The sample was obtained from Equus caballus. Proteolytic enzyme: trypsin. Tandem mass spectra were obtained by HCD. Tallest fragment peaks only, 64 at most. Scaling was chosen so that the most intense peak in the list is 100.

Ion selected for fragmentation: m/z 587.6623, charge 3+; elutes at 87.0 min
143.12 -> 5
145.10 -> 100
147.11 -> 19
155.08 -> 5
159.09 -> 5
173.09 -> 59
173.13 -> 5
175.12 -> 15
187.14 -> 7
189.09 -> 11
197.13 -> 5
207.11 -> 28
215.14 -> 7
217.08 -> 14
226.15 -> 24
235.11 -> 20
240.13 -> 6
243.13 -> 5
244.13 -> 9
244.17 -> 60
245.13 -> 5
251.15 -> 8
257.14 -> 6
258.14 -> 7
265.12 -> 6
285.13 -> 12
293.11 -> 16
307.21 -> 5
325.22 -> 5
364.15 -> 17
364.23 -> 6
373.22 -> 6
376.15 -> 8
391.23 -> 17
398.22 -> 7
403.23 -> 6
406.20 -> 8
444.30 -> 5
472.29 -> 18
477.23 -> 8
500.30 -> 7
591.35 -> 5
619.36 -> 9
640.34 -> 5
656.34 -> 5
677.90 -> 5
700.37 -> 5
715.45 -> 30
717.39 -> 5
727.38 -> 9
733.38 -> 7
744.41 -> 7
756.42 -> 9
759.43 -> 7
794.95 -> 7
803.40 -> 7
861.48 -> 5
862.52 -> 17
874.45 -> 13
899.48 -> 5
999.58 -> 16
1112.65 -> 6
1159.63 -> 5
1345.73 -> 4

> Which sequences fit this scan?
TAAYELLHFPKVFPK (99%)

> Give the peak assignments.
{"145.10": "a(2)", "147.11": "y(1)", "155.08": "b(2)-H2O", "173.09": "b(2)", "207.11": "AY-CO internal", "215.14": "EL-CO internal", "226.15": "y(2)-H2O", "235.11": "AY internal", "243.13": "EL internal", "244.13": "b(3)", "244.17": "y(2)", "245.13": "FP internal", "251.15": "LH internal", "257.14": "HF-CO internal", "265.12": "YE-CO internal", "285.13": "HF internal", "293.11": "YE internal", "325.22": "PKV internal", "364.15": "AYE internal", "364.23": "LLH internal", "373.22": "y(3)-H2O", "391.23": "y(3)", "398.22": "LHF internal", "406.20": "YEL internal", "472.29": "y(4)-H2O", "477.23": "AYEL internal", "500.30": "y(8)(2+)", "677.90": "y(11)(2+)", "715.45": "y(6)", "759.43": "y(12)(2+)", "794.95": "y(13)(2+)", "862.52": "y(7)", "999.58": "y(8)", "1112.65": "y(9)"}

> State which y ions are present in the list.
y1, y2, y3, y6, y7, y8, y9, y11, y12 and y13.